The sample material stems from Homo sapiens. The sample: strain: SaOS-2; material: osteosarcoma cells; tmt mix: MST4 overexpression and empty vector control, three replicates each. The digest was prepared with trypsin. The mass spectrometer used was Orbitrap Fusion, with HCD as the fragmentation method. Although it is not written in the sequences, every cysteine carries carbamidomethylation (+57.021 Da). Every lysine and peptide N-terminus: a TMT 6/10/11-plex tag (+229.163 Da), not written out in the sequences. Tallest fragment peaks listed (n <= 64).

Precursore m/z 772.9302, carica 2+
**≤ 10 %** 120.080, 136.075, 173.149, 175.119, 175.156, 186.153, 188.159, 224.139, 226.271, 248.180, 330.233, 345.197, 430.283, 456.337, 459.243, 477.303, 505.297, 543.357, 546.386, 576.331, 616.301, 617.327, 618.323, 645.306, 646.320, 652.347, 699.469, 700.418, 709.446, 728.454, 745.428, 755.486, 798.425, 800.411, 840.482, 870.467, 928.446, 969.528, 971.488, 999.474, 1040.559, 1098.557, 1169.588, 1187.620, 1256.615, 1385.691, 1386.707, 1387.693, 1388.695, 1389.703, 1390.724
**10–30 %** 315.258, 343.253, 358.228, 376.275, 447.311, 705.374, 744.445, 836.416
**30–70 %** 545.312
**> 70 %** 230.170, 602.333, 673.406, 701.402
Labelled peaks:
y1: 376.275
y2: 447.311
y3: 546.386
y4: 709.446
y5: 840.482
y6: 969.528
y7: 1040.559
y8: 1187.620
b1: 358.228
b2: 505.297
b3: 576.331
b4: 705.374
b5: 836.416
b6: 999.474
b7: 1098.557
b8: 1169.588
y2-NH3: 430.283
a1: 330.233
a2: 477.303
a6: 971.488
imm F: 120.080
imm Y: 136.075
cleaved tag: 230.170
Sequences that fit:
1. QFAEMYVAK (firm)
Mods: only the fixed ones
Theoretical neutral mass: 1543.8474 Da
Precursor error: -1.0 ppm
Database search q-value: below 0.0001
Protein match: Elongation factor 2 (EEF2, P13639)